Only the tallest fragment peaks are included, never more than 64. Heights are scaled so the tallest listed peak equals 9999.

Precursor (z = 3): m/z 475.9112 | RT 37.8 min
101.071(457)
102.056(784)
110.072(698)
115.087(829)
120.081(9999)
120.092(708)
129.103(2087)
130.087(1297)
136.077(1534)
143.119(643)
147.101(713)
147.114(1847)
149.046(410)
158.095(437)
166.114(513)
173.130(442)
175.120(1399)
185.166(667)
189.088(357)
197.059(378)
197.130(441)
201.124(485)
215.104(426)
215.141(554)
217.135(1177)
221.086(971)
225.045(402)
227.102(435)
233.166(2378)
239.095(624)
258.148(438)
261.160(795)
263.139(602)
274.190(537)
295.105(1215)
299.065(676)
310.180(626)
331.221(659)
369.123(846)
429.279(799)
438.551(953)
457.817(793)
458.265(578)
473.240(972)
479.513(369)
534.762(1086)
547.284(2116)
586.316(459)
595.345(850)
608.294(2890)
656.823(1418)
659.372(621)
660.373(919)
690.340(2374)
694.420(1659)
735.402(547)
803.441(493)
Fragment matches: 175.120 y(1), 331.221 y(2), 166.114 y(2)^2+, 534.762 y(9)^2+, 608.294 y(10)^2+, 656.823 y(11)^2+, 473.240 b(4), 158.095 y(1)-NH3, 120.081 imm(F)
Proposed peptides:
1. IPFDSTFATDRR - 99%
PTMs: none
Formula: C63H96N18O20
Matched intensity: 32%
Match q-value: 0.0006
Protein: Mitochondrial RNA-splicing protein MRS1 (MRS1, P07266)
Measured neutral mass: 1424.712 Da
Order not shown by the fragments: S5-D10

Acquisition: Derived from Saccharomyces cerevisiae. Conditions of this sample: material: mitochondria; genotype: fmp40 deletion; method: Orbitrap Exploris 480, DDA positive mode. The digest was prepared with trypsin. The spectra were recorded with HCD fragmentation.